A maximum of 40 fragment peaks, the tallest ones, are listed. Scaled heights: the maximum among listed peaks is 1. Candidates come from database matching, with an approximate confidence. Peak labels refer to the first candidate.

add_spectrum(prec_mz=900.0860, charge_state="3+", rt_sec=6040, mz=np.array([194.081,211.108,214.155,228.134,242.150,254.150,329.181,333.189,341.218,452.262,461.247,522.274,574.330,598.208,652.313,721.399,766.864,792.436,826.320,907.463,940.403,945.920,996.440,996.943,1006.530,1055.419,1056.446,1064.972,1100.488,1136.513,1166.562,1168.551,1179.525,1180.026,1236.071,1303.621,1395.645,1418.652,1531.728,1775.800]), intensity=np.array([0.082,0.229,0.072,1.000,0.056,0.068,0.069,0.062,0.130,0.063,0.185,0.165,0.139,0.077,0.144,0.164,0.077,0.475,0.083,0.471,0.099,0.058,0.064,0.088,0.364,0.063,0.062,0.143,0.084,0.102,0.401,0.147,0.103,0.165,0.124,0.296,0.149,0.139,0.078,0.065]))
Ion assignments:
333.189	y3 +TGR
461.247	y4 +Q
574.330	y5 +I
721.399	y6 +F
792.436	y7 +A
907.463	y8 +D
1006.530	y9 +V
1166.562	y10 +C[+57.0215]
1303.621	y11 +H
652.313	y11^2
1418.652	y12 +D
1531.728	y13 +I
1775.800	y15 +ED
945.920	y16^2 +D
996.440	y17^2 +T
1064.972	y18^2 +H
1100.488	y19^2 +A
1179.525	y21^2 +SA
1236.071	y22^2 +I
228.134	b2 +VQ
341.218	b3 +I
1395.645	b13
211.108	b2-NH3
214.155	int QI-CO
242.150	int QI
329.181	int QIS
996.943	y17^2 M+1
1180.026	y21^2 M+1
Proposed peptides: {"VQISAAHTDEDIDHC[+57.0215]VDAFIQTGR": 0.99}
Modified residues: carbamidomethylation on C15
Molecular formula: C113H176N34O41S
Precursor error: -3.4 ppm
Cleavages seen: 18 of 23
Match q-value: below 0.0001
Protein match: 2-amino-3-ketobutyrate coenzyme A ligase, mitochondrial (gcat, A0A8P4GJ67)
Location: 398-421
Residues the ladder does not order: V1-Q2, S4-A5, E10-D11, T22-R24

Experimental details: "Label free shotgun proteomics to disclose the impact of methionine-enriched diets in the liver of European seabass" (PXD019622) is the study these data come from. Source species: Dicentrarchus labrax. Conditions of this sample: material: liver; time: 85 days of feeding. The sample was digested using trypsin. Mass spectrometer: Q Exactive.